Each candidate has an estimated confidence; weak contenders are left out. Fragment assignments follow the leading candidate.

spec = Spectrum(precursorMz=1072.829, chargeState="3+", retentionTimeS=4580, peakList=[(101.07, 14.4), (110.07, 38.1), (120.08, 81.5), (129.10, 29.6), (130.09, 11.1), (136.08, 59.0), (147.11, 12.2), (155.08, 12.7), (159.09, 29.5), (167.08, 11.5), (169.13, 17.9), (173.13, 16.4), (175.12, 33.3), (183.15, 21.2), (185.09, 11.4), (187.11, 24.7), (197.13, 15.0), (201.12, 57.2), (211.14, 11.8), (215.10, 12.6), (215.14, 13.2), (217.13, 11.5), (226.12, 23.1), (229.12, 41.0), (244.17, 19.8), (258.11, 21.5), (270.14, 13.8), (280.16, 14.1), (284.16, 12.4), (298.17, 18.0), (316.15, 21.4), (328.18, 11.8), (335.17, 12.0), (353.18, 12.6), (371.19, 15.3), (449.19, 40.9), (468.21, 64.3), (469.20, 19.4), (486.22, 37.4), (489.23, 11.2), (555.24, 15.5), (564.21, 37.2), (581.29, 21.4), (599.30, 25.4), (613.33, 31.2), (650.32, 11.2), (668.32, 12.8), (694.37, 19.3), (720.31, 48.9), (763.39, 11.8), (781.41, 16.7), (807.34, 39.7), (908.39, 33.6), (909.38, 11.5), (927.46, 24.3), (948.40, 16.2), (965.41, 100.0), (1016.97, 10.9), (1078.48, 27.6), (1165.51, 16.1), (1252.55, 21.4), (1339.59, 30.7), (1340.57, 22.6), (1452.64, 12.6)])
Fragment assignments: 175.12 [y1] | 449.19 [y3] | 564.21 [y4] | 720.31 [y6] | 807.34 [y7] | 908.39 [y8] | 965.41 [y9] | 1078.48 [y10] | 1165.51 [y11] | 1252.55 [y12] | 1339.59 [y13] | 1016.97 [y20^2] | 229.12 [b2] | 316.15 [b3] | 486.22 [b5-H2O] | 599.30 [b6-H2O] | 201.12 [a2] | 155.08 [int PG] | 167.08 [int SP-H2O] | 185.09 [int SP] | 187.11 [int VD-CO] | 197.13 [int TI-H2O] | 215.10 [int VD] | 215.14 [int TI] | 353.18 [int PGPT] | 468.21 [int PGPTD] | 581.29 [int PGPTDL] | 120.08 [imm F]
Potential peptides:
1. DISSTISDFMSPGPTDLLSSSLGTSGVDC[+57.0215]NR - strong, 90%
Molecular formula: C132H214N36O53S2 | Theoretical neutral mass: 3215.4598 Da | Intensity explained: 57% | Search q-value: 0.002 | Protein: Basic helix-loop-helix ARNT-like protein 1 (BMAL1, O00327) | Taxon: Homo sapiens | Order taken from the database: D1-I2, S4-S11, P12-L18, G26-V27, C29-N30

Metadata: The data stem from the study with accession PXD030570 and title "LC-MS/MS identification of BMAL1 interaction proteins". The specimen is from Homo sapiens. The study examines how the circadian clock protein BMAL1 protects primate mesenchymal progenitor cells from aging by stabilizing heterochromatin and silencing LINE1. This dataset identifies BMAL1-interacting proteins by pull-down with BMAL1 as bait compared with a luciferase (Luc) control, followed by LC-MS/MS. Peptides were generated by digestion with trypsin. Fragment spectra were generated by HCD and measured on Q Exactive.